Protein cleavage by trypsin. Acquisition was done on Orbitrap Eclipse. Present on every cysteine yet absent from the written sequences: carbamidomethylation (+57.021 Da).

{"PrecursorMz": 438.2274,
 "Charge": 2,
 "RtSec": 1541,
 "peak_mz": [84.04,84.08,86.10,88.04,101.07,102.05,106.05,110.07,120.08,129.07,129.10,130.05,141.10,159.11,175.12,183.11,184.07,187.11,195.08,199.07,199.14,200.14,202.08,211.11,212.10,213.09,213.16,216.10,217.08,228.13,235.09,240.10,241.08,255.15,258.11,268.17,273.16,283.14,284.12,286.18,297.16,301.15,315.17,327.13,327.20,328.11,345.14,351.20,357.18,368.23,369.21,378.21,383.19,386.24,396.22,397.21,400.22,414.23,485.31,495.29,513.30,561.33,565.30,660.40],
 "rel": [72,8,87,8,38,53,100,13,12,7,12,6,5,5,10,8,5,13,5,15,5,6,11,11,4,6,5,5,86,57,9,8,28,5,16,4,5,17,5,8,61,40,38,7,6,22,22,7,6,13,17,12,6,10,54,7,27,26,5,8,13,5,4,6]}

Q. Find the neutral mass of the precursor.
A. Multiplying (m/z − 1.00728) by 2 gives a neutral mass of 874.440 Da.

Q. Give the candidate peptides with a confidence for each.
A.
  INSVVQES 99%

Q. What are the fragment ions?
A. immonium E-H2O = 84.04, immonium L/I = 86.10, y1-H2O = 88.04, immonium Q = 101.07, immonium E = 102.05, y1 = 106.05, internal SV-CO = 159.11, internal NS-H2O = 184.07, internal SV = 187.11, internal VV = 199.14, a2 = 200.14, internal NS = 202.08, b2-NH3 = 211.11, y2-H2O = 217.08, b2 = 228.13, y2 = 235.09, internal QE-H2O = 240.10, internal QE = 258.11, internal SVV-H2O = 268.17, internal NSV-H2O = 283.14, internal SVV = 286.18, b3-H2O = 297.16, internal NSV = 301.15, b3 = 315.17, internal VVQ = 327.20, y3-H2O = 345.14, internal VQE = 357.18, a4 = 386.24, b4-H2O = 396.22, b4-NH3 = 397.21, internal NSVV = 400.22, b4 = 414.23, a5 = 485.31, b5-H2O = 495.29, b5 = 513.30